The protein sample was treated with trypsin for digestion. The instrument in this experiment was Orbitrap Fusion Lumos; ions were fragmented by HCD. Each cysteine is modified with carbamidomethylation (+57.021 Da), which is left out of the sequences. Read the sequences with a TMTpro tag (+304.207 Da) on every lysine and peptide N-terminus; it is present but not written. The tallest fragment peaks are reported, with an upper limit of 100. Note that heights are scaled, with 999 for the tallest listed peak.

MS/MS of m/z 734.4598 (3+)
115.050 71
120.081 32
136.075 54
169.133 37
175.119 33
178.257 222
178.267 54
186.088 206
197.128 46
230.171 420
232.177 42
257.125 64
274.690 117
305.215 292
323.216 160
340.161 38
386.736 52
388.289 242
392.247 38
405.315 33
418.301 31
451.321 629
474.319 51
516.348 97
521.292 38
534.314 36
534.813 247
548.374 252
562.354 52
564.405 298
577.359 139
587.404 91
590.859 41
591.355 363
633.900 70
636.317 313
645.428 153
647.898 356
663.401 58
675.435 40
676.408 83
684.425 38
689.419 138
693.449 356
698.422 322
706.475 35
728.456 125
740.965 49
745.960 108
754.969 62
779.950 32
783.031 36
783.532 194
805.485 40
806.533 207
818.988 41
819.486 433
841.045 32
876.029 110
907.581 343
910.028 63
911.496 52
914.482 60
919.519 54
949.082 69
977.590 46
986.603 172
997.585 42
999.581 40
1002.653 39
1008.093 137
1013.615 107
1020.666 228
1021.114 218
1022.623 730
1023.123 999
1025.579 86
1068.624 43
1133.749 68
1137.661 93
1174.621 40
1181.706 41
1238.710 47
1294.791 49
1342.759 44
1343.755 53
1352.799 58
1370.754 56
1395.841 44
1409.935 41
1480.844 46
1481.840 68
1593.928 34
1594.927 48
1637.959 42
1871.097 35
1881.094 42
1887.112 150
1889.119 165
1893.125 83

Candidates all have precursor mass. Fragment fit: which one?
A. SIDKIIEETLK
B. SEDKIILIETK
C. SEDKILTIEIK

SEDKILTIEIK, option C. Count of matched b and y ions: 6 for A, 16 for B and 24 for C.

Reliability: almost certain, 99%
Annotation:
m/z 451.321: y1
m/z 819.486: b9++
m/z 591.355: b5++
m/z 647.898: b6++
m/z 693.449: y3
m/z 907.581: y5
m/z 698.422: b7++
m/z 636.317: b3
m/z 564.405: y2
m/z 305.215: tag ion
m/z 534.813: b4++
m/z 1020.666: y6
m/z 806.533: y4
m/z 783.532: y8++
m/z 689.419: b7-H2O++
m/z 728.456: precursor-H2O+++
m/z 876.029: b10++
m/z 745.960: b8-H2O++
m/z 1133.749: y7
m/z 754.969: b8++
m/z 1294.791: b6
m/z 1395.841: b7
m/z 1068.624: b4
m/z 1637.959: b9
m/z 1181.706: b5
m/z 675.435: y3-H2O
m/z 1002.653: y6-H2O
m/z 392.247: b1
m/z 521.292: b2
m/z 841.045: y9++